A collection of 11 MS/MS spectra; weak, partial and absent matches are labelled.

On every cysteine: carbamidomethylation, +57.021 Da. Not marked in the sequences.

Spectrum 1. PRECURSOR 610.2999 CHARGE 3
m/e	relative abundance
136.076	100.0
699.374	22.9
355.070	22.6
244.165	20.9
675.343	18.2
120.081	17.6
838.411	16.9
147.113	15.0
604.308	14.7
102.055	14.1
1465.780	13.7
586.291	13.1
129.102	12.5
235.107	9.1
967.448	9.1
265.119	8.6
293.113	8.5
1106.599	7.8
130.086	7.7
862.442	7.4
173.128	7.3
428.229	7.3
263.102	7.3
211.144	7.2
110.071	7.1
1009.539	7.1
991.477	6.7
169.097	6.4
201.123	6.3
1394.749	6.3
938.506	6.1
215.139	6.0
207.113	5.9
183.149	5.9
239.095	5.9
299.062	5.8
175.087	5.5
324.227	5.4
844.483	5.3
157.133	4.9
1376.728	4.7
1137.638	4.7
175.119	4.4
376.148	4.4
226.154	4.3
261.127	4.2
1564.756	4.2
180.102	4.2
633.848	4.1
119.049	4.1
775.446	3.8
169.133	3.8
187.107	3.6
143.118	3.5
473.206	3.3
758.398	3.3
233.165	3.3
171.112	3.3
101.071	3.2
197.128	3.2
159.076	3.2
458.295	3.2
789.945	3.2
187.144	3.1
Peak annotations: 147.11 = y1 | 244.17 = y2 | 604.31 = y5 | 675.34 = y6 | 838.41 = y7 | 967.45 = y8 | 261.13 = b2 | 473.21 = b4 | 586.29 = b5 | 699.37 = b6 | 862.44 = b7 | 991.48 = b8 | 129.10 = y1-18 | 130.09 = y1-17 | 226.15 = y2-18 | 428.23 = y3-18 | 197.13 = b2-64 | 159.08 = internal GT | 183.15 = internal PL-28 | 207.11 = internal YA-28 | 211.14 = internal PL | 235.11 = internal YA | 265.12 = internal YE-28 | 293.11 = internal YE | 324.23 = internal PLL | 102.06 = imm. E | 136.08 = imm. Y
Likeliest peptide: LM(+15.99)DPLLYEYAGTW(+15.99)PK
Certainty: moderate

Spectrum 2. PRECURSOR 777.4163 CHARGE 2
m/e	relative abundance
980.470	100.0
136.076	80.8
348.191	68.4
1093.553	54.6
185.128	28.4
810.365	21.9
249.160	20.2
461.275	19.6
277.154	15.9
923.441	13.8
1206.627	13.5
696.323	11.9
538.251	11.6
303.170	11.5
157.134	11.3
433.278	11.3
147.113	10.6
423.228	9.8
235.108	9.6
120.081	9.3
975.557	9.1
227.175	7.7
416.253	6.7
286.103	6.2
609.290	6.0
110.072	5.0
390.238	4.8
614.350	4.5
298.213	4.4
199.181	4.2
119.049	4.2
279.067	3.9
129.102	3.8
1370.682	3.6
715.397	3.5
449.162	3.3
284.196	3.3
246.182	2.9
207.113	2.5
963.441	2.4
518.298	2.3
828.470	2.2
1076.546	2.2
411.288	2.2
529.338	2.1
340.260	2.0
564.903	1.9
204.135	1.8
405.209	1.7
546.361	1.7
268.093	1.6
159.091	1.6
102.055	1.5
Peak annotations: 147.11 = y1 | 423.23 = y3 | 538.25 = y4 | 609.29 = y5 | 696.32 = y6 | 810.37 = y7 | 923.44 = y8 | 980.47 = y9 | 1093.55 = y10 | 1206.63 = y11 | 185.13 = b2 | 348.19 = b3 | 461.28 = b4 | 129.10 = y1-18 | 963.44 = y9-17 | 157.13 = a2 | 433.28 = a4 | 199.18 = internal LL-28 | 207.11 = internal AY-28 | 227.18 = internal LL | 235.11 = internal AY | 249.16 = internal YL-28 | 277.15 = internal YL | 279.07 = internal DM(+31.99) | 284.20 = internal LLG | 390.24 = internal YLL | 136.08 = imm. Y
Likeliest peptide: IAYLLGLNSADM(+31.99)LK
Certainty: strong
Modifications: dioxidation on M12; Mass error: +0.6 ppm; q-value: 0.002

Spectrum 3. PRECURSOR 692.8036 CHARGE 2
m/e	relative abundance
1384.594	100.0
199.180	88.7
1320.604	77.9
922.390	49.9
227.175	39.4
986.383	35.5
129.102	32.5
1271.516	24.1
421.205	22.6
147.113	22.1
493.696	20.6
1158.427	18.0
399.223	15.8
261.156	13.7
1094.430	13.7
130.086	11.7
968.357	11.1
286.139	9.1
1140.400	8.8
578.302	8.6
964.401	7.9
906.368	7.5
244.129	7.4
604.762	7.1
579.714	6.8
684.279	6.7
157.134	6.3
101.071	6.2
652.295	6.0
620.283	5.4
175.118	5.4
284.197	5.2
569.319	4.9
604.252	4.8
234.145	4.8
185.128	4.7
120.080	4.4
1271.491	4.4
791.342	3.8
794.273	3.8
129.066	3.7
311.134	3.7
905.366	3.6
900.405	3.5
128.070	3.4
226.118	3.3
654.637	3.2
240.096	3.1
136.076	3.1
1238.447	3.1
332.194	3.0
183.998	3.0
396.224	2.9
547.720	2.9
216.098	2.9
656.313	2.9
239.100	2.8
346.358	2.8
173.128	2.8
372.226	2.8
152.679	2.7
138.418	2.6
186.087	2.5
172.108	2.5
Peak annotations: 147.11 = y1 | 261.16 = y2 | 332.19 = y3 | 986.38 = y9 | 493.70 = y9^2 | 1158.43 = y11 | 579.71 = y11^2 | 1271.52 = y12 | 227.18 = b2 | 284.20 = b3 | 399.22 = b4 | 791.34 = b8 | 906.37 = b9 | 129.10 = y1-18 | 130.09 = y1-17 | 244.13 = y2-17 | 922.39 = y9-64 | 1094.43 = y11-64 | 547.72 = y11-64^2 | 199.18 = a2 | 684.28 = prec-17^2 | 1384.59 = prec | 186.09 = internal AN | 286.14 = internal LGD
Likeliest peptide: ILGDPSADDM(+15.99)ANK and a sodium ion in place of a proton (+21.982 Da), position not fixed by the fragments
Certainty: strong
Competing matches: ILGDP(+15.99)SADDMANK and a sodium ion in place of a proton (+21.982 Da), position not fixed by the fragments (very weak)
From protein: Fast skeletal muscle myosin light polypeptide 3 (mylz3, Q9I8U7)

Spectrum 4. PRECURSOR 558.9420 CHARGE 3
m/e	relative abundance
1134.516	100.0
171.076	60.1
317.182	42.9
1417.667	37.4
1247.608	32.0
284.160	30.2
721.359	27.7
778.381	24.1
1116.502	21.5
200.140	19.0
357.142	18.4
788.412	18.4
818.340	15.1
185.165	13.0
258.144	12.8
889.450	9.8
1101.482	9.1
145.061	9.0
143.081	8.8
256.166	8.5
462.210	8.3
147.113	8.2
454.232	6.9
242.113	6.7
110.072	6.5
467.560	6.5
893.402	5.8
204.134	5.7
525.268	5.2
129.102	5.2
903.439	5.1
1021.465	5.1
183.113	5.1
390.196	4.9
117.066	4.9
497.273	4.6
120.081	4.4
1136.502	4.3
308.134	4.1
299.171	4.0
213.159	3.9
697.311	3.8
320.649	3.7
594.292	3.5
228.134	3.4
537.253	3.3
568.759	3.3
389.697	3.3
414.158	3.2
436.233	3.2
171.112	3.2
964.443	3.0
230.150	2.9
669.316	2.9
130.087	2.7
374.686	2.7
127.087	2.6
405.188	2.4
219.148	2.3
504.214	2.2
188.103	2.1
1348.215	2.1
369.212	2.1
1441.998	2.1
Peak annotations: 147.11 = y1 | 204.13 = y2 | 317.18 = y3 | 721.36 = y7 | 778.38 = y8 | 389.70 = y8^2 | 893.40 = y9 | 964.44 = y10 | 1021.47 = y11 | 1134.52 = y12 | 1247.61 = y13 | 1417.67 = y15 | 145.06 = b2 | 258.14 = b3 | 129.10 = y1-18 | 130.09 = y1-17 | 299.17 = y3-18 | 1116.50 = y12-18 | 117.07 = a2 | 230.15 = a3 | 143.08 = internal P(+15.99)G-28 | 171.08 = internal P(+15.99)G | 171.11 = internal GL | 242.11 = internal P(+15.99)GA | 284.16 = internal GLP(+15.99) | 308.13 = internal P(+15.99)GH | 357.14 = internal P(+15.99)GAD | 405.19 = internal PP(+15.99)GH | 414.16 = internal P(+15.99)GADG | 454.23 = internal P(+15.99)GLP(+15.99)G | 525.27 = internal P(+15.99)GLP(+15.99)GA | 110.07 = imm. H
Likeliest peptide: SGLP(+15.99)GLP(+15.99)GADGPP(+15.99)GHP(+15.99)GK
Certainty: moderate

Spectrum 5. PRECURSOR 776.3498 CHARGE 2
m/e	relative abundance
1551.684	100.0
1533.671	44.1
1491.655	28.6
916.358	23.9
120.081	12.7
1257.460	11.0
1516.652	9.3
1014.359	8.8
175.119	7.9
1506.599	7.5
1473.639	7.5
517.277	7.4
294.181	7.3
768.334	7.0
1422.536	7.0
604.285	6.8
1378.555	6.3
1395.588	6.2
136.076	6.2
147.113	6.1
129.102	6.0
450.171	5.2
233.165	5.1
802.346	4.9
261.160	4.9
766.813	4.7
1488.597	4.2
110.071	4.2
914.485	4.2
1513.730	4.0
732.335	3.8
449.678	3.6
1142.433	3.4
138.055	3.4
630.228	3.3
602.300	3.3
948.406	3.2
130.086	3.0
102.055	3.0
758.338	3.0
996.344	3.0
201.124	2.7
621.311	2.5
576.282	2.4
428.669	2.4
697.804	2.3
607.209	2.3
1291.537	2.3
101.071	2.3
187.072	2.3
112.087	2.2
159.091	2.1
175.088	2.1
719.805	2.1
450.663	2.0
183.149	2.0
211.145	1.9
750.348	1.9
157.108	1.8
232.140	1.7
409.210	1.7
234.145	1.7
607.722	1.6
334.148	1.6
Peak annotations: 175.12 = y1 | 232.14 = y2 | 621.31 = y5 | 750.35 = y6 | 1291.54 = y10 | 719.81 = y11^2 | 261.16 = b2 | 802.35 = b6 | 157.11 = y1-18 | 604.29 = y5-17 | 732.34 = y6-18 | 1014.36 = y8-17 | 233.17 = a2 | 1551.68 = prec | 101.07 = imm. Q | 102.06 = imm. E | 112.09 = imm. R-17 | 120.08 = imm. F
Likeliest peptide: IFLFDQENFQGR with a calcium ion in place of two protons (+37.947 Da); the site is not settled
Certainty: weak

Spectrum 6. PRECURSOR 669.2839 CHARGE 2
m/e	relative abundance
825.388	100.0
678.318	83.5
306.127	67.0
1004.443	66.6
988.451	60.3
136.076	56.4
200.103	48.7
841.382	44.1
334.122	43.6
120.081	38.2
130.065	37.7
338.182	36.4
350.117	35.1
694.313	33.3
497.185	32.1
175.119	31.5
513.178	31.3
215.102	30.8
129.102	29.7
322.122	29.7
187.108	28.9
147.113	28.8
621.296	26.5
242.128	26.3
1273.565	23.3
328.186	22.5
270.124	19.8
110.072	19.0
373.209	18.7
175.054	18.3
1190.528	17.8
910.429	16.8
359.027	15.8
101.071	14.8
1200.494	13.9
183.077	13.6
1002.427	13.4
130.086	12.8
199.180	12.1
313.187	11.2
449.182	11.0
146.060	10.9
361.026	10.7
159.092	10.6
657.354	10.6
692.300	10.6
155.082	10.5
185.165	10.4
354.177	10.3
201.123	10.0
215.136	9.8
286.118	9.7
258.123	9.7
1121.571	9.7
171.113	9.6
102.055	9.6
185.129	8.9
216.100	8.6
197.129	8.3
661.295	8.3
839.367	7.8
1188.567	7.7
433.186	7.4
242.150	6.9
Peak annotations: 175.12 = y1 | 338.18 = y2 | 621.30 = y5 | 678.32 = y6 | 825.39 = y7 | 988.45 = y8 | 1190.53 = y9 | 350.12 = b2 | 513.18 = b3 | 661.30 = y6-17 | 286.12 = b2-64 | 449.18 = b3-64 | 322.12 = a2 | 102.06 = imm. E | 120.08 = imm. F | 136.08 = imm. Y | 159.09 = imm. W
Likeliest peptide: M(+15.99)W(+15.99)YFGPGEYR
Certainty: moderate

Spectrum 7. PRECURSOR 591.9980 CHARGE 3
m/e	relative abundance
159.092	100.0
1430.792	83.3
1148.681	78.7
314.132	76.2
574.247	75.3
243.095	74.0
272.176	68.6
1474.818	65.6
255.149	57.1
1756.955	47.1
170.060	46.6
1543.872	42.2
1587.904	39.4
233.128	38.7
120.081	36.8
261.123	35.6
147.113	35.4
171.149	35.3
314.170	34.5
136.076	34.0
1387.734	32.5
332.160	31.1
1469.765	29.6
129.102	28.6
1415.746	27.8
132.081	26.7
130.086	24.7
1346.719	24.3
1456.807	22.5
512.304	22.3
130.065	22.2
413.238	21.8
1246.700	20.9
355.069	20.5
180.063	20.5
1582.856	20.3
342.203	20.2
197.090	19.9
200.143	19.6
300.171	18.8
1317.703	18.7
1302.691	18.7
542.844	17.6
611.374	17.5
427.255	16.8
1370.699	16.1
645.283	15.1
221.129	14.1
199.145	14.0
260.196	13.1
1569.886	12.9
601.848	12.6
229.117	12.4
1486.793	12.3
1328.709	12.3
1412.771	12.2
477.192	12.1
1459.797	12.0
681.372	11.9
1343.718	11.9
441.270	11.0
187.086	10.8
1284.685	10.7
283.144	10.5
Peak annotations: 147.11 = y1 | 260.20 = y2 | 681.37 = y13^2 | 1474.82 = y14 | 1587.90 = y15 | 300.17 = b2 | 129.10 = y1-18 | 130.09 = y1-17 | 1343.72 = y13-18 | 1456.81 = y14-18 | 1569.89 = y15-18 | 272.18 = a2 | 159.09 = imm. W
Likeliest peptide: WLLDTLPAVATPVVLK and a calcium ion in place of two protons (+37.947 Da), position not fixed by the fragments
Certainty: weak

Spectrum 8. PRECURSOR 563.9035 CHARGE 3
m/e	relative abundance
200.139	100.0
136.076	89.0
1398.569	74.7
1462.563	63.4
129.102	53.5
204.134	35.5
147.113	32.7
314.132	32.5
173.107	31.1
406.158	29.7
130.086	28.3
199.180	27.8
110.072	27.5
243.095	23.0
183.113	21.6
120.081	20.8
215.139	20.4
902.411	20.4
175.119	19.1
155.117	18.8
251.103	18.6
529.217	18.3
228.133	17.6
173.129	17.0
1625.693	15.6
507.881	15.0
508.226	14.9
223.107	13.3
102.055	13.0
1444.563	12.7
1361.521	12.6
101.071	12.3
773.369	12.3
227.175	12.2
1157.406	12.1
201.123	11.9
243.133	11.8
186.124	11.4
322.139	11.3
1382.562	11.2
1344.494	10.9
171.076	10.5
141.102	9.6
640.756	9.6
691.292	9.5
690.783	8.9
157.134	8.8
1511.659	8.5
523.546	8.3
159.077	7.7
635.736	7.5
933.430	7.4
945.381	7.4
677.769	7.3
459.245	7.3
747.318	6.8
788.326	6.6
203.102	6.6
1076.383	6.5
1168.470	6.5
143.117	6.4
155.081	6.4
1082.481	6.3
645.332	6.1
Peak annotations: 147.11 = y1 | 204.13 = y2 | 1361.52 = y12 | 1462.56 = y13 | 788.33 = y14^2 | 228.13 = b2 | 1157.41 = b10 | 129.10 = y1-18 | 130.09 = y1-17 | 186.12 = y2-18 | 1344.49 = y12-17 | 1398.57 = y13-64 | 1444.56 = y13-18 | 200.14 = a2 | 101.07 = imm. Q | 102.06 = imm. E
Likeliest peptide: NLTEEM(+15.99)AAQDESIGK with a calcium ion in place of two protons (+37.947 Da); the site is not settled
Certainty: weak

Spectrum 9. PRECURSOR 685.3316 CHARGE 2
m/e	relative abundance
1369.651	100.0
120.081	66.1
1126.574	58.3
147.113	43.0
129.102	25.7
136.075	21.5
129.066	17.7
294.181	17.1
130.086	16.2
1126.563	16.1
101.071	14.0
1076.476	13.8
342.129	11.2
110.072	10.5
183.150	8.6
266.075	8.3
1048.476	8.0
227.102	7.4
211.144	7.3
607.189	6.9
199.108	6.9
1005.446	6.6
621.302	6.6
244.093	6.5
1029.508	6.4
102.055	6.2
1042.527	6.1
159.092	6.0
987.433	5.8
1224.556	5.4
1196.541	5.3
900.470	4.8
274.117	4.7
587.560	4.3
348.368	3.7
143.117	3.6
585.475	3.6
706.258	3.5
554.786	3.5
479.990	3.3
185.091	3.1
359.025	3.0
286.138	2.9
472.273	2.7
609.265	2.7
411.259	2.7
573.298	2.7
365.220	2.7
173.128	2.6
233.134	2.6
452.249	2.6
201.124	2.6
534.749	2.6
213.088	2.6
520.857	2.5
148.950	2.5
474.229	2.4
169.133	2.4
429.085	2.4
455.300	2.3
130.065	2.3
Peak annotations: 147.11 = y1 | 294.18 = y2 | 365.22 = y3 | 452.25 = y4 | 900.47 = y8 | 1029.51 = y9 | 1126.57 = y10 | 621.30 = y11^2 | 129.07 = b2 | 244.09 = b3 | 607.19 = b6 | 706.26 = b7 | 1005.45 = b10 | 1076.48 = b11 | 129.10 = y1-18 | 130.09 = y1-17 | 554.79 = y10-18^2 | 1224.56 = y11-17 | 987.43 = b10-18 | 101.07 = a2 | 1369.65 = prec | 185.09 = internal DP-28 | 199.11 = internal PE-28 | 213.09 = internal DP | 227.10 = internal PE | 342.13 = internal DPE | 102.06 = imm. E | 120.08 = imm. F
Likeliest peptide: GADPEDVIVSAFK with a sodium ion in place of a proton (+21.982 Da); the site is not settled
Certainty: strong

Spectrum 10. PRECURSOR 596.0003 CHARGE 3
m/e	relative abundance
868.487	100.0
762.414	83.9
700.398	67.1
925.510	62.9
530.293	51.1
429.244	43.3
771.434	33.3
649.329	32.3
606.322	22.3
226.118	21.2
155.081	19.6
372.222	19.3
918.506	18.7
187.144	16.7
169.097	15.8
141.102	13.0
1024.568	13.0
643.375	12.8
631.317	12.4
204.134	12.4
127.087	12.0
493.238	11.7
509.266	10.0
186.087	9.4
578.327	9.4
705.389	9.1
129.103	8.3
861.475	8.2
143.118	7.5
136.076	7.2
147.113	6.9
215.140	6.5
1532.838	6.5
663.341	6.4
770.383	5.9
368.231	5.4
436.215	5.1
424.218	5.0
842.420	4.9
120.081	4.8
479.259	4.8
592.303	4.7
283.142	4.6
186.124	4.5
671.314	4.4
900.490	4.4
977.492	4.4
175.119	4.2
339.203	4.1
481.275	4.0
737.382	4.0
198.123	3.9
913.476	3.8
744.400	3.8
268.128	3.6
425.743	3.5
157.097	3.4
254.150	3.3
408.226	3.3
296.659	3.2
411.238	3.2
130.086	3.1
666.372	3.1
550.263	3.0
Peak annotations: 147.11 = y1 | 204.13 = y2 | 372.22 = y4 | 429.24 = y5 | 530.29 = y6 | 643.38 = y7 | 700.40 = y8 | 771.43 = y9 | 868.49 = y10 | 925.51 = y11 | 1024.57 = y12 | 1532.84 = y18 | 157.10 = b2 | 254.15 = b3 | 424.22 = b5 | 592.30 = b7 | 649.33 = b8 | 762.41 = b9 | 861.48 = b10 | 918.51 = b11 | 130.09 = y1-17 | 186.12 = y2-18 | 425.74 = y10-18^2 | 631.32 = b8-18 | 744.40 = b9-18 | 900.49 = b11-18 | 129.10 = a2 | 127.09 = internal GP-28 | 141.10 = internal PA-28 | 155.08 = internal GP | 169.10 = internal PA | 187.14 = internal LT-28 | 215.14 = internal LT | 226.12 = internal GPA | 268.13 = internal GPP(+15.99) | 283.14 = internal GPAG | 339.20 = internal PAGI | 436.22 = internal PP(+15.99)GPA | 493.24 = internal PP(+15.99)GPAG
Likeliest peptide: VGPP(+15.99)GPAGIVGPAGLTGPAGK
Certainty: moderate

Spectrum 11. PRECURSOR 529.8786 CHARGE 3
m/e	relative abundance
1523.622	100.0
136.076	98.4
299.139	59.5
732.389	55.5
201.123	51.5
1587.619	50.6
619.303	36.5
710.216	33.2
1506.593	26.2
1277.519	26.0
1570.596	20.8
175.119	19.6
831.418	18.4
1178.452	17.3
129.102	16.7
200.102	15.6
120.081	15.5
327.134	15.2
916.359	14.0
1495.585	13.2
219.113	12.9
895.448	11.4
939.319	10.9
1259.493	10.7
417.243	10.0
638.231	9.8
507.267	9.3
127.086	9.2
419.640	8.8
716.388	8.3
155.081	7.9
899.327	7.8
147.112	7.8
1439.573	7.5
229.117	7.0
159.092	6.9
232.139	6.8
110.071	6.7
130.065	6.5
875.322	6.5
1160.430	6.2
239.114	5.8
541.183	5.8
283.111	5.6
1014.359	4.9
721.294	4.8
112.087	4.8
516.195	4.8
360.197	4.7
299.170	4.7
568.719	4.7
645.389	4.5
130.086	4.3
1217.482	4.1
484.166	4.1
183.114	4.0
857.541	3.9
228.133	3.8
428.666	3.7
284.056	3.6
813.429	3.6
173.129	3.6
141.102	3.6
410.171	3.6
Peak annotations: 175.12 = y1 | 232.14 = y2 | 360.20 = y3 | 507.27 = y4 | 516.20 = y8^2 | 1178.45 = y9 | 1277.52 = y10 | 410.17 = b3 | 710.22 = b5 | 1014.36 = y8-17 | 1160.43 = y9-18 | 283.11 = a2 | 1587.62 = prec | 112.09 = imm. R-17 | 120.08 = imm. F | 136.08 = imm. Y
Likeliest peptide: M(+15.99)YVFDQENFQGR with a calcium ion in place of two protons (+37.947 Da); the site is not settled
Certainty: strong

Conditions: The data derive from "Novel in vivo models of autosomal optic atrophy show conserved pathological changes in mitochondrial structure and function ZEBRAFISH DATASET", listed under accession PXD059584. The sample derives from Danio rerio. The proteins had been digested by trypsin. The instrument used was Q Exactive. Peaks come from MaxQuant's processed lists, in which most multiply charged fragments are given as 1+.